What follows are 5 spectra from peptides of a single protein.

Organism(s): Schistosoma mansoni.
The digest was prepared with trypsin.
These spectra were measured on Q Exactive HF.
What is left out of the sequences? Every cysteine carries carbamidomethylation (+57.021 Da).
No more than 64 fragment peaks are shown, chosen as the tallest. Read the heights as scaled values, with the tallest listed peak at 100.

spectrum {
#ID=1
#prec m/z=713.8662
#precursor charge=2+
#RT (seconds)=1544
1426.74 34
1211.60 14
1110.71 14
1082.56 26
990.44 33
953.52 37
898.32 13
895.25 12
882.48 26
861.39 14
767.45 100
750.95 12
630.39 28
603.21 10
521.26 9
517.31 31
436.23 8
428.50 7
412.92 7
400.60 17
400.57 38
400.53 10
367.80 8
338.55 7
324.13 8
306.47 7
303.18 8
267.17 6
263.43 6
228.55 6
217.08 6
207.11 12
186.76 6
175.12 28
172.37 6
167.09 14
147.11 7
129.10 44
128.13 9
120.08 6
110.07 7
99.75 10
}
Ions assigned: 175.12 (y1), 303.18 (y2), 517.31 (y4), 630.39 (y5), 767.45 (y6), 882.48 (y7), 953.52 (y8), 1082.56 (y9), 1211.60 (y10), 1426.74 (precursor), 217.08 (internal-SE), 324.13 (internal-ADH), 110.07 (H immonium)
Assignment: KSEEADHILTQR (prob. 0.99)

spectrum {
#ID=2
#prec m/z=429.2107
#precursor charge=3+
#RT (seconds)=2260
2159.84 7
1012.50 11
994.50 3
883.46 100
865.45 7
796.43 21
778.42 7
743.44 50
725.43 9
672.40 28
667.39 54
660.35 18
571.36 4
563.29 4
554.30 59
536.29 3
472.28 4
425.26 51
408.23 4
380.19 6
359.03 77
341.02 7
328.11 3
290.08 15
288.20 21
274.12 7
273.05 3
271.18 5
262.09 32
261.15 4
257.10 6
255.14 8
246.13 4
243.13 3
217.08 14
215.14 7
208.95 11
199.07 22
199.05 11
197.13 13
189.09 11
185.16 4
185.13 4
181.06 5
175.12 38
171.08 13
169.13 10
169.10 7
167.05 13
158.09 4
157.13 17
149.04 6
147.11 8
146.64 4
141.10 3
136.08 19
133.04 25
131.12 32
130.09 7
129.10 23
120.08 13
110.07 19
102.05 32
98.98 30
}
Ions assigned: 175.12 (y1), 288.20 (y2), 425.26 (y3), 554.30 (y4), 667.39 (y5), 796.43 (y6), 883.46 (y7), 1012.50 (y8), 274.12 (b2), 158.09 (y1-NH3), 271.18 (y2-NH3), 408.23 (y3-NH3), 536.29 (y4-H2O), 778.42 (y6-H2O), 865.45 (y7-H2O), 994.50 (y8-H2O), 246.13 (a2), 380.19 (internal-LEH), 102.05 (E immonium), 110.07 (H immonium), 133.04 (C(cam) immonium)
Assignment: LCESELEHLR (prob. 0.99)

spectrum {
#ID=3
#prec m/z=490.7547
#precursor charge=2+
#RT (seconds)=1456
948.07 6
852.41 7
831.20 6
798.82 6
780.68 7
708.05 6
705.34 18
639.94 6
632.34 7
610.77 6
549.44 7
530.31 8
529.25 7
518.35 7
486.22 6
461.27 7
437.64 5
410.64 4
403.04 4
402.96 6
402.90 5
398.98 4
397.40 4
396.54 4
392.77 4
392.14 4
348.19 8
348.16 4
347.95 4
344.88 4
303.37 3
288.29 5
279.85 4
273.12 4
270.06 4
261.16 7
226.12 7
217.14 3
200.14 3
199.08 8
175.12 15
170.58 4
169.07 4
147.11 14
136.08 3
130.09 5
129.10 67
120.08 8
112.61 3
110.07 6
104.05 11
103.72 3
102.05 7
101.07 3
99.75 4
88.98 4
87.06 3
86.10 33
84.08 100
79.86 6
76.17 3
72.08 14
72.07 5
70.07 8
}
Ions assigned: 147.11 (y1), 261.16 (y2), 348.19 (y3), 461.27 (y4), 705.34 (y6), 852.41 (y7), 129.10 (y1-H2O), 130.09 (y1-NH3), 84.08 (K-NH3 immonium), 86.10 (L/I immonium), 87.06 (N immonium), 102.05 (E immonium), 120.08 (F immonium)
Assignment: KFDELSNK (prob. 0.99)

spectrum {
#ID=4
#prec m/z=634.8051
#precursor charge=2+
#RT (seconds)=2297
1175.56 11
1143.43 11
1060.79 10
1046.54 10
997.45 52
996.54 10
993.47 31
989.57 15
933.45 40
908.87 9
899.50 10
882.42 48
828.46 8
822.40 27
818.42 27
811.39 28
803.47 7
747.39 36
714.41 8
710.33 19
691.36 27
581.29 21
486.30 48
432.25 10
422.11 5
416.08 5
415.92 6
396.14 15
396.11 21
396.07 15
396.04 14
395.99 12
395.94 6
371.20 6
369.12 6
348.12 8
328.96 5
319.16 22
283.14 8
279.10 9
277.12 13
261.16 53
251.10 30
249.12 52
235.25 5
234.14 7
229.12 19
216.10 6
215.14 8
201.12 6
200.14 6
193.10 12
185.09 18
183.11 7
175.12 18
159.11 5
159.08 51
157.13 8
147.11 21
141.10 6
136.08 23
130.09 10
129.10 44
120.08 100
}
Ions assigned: 147.11 (y1), 234.14 (y2), 581.29 (y5), 710.33 (y6), 811.39 (y7), 882.42 (y8), 997.45 (y9), 159.08 (b2), 129.10 (y1-H2O), 130.09 (y1-NH3), 747.39 (y7-CH4SO), 818.42 (y8-CH4SO), 933.45 (y9-CH4SO), 1046.54 (y10-CH4SO)
Assignment: SALDATESM[+15.9949]LSK (prob. 0.99)
Probably mixed in: FEGNMGTTLGDK (2+), giving 277.12 (b2), 319.16 (y3), 432.25 (y4), 691.36 (y7), 822.40 (y8), 993.47 (y10)

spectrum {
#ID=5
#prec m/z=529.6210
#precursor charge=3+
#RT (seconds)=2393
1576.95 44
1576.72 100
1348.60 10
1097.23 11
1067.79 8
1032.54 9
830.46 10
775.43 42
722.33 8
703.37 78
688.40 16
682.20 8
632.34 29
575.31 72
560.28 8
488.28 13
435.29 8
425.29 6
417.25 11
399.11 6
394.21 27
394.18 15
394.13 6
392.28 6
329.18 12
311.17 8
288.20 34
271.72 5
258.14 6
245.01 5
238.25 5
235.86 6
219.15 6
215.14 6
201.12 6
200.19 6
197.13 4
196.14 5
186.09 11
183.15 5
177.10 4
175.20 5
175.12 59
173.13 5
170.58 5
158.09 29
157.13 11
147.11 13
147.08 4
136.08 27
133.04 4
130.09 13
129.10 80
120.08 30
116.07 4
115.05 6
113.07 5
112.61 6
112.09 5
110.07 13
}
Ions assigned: 175.12 (y1), 288.20 (y2), 417.25 (y3), 488.28 (y4), 575.31 (y5), 688.40 (y6), 775.43 (y7), 1032.54 (y9), 186.09 (b2), 158.09 (a2), 311.17 (internal-QSL-H2O), 329.18 (internal-QSL), 112.09 (R-NH3 immonium)
Assignment: NALKQEQSLSAELR (prob. 0.99)

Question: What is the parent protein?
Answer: TMF_TATA_bd domain-containing protein (A0A3Q0KU06).

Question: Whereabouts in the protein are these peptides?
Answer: KSEEADHILTQR (518-529), KFDELSNK (567-574), LCESELEHLR (662-671), SALDATESMLSK (749-760), NALKQEQSLSAELR (894-907).

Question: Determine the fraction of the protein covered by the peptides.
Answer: The peptides cover 56 of the 1039 residues, i.e. 5%.